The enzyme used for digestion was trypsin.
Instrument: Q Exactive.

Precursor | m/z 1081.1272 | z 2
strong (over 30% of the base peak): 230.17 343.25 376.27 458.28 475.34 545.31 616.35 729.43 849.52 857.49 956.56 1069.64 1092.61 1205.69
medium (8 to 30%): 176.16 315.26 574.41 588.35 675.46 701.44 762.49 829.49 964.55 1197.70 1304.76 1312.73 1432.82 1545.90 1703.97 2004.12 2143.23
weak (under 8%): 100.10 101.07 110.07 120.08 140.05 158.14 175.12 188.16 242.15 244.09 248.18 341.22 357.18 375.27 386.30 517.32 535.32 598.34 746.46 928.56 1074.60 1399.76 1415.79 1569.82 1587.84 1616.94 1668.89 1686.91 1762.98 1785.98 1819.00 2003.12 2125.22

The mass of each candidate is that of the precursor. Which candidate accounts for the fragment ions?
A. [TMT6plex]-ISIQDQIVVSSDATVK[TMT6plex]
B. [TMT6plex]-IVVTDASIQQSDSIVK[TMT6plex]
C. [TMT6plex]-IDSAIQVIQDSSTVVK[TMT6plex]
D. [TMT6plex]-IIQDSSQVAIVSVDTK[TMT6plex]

Choose C, [TMT6plex]-IDSAIQVIQDSSTVVK[TMT6plex].

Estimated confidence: 99%
Ions assigned:
- 376.27: y1
- 475.34: y2
- 574.41: y3
- 675.46: y4
- 762.49: y5
- 849.52: y6
- 964.55: y7
- 1092.61: y8
- 1205.69: y9
- 1304.76: y10
- 1432.82: y11
- 1545.90: y12
- 1616.94: y13
- 1703.97: y14
- 1819.00: y15
- 343.25: b1
- 458.28: b2
- 545.31: b3
- 616.35: b4
- 729.43: b5
- 857.49: b6
- 956.56: b7
- 1069.64: b8
- 1197.70: b9
- 1312.73: b10
- 1399.76: b11
- 1587.84: b13
- 1686.91: b14
- 1785.98: b15
- 1074.60: y8-H2O
- 1415.79: y11-NH3
- 598.34: b4-H2O
- 1569.82: b13-H2O
- 1668.89: b14-H2O
- 315.26: a1
- 517.32: a3
- 588.35: a4
- 701.44: a5
- 829.49: a6
- 928.56: a7
- 242.15: int IQ
- 244.09: int QD
- 341.22: int IQV
- 357.18: int IQD
- 101.07: immonium Q
- 230.17: whole tag